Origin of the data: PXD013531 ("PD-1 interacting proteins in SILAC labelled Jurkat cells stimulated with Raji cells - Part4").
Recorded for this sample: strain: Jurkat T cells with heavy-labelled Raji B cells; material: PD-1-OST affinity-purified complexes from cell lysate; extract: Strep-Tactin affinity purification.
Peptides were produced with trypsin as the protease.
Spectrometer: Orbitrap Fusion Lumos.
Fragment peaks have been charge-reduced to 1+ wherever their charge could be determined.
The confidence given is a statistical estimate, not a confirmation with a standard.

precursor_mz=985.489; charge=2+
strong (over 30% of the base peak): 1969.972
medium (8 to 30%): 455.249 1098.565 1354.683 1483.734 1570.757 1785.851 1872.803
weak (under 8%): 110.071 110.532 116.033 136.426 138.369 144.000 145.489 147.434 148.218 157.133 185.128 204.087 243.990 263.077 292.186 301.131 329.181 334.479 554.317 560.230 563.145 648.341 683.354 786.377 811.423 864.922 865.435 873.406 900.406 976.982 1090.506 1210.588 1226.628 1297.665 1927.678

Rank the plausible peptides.
AIGSASEGAQSSLQEVYHK[Label:13C(6)15N(2)] [99%]

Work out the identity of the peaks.
m/z 292.186: y2
m/z 455.249: y3
m/z 554.317: y4
m/z 683.354: y5
m/z 811.423: y6
m/z 1098.565: y9
m/z 1226.628: y10
m/z 1297.665: y11
m/z 1354.683: y12
m/z 1483.734: y13
m/z 1570.757: y14
m/z 864.922: y16²⁺
m/z 1785.851: y17
m/z 185.128: b2
m/z 329.181: b4
m/z 157.133: a2
m/z 976.982: precursor-NH3²⁺
m/z 1969.972: precursor
m/z 301.131: internal YH
m/z 110.071: imm H

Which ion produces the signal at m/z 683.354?
m/z 683.354 is due to y5, that is, the last 5 residues (EVYHK), charge 1+.

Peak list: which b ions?
b2 and b4.

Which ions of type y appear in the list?
y2, y3, y4, y5, y6, y9, y10, y11, y12, y13, y14, y16 and y17.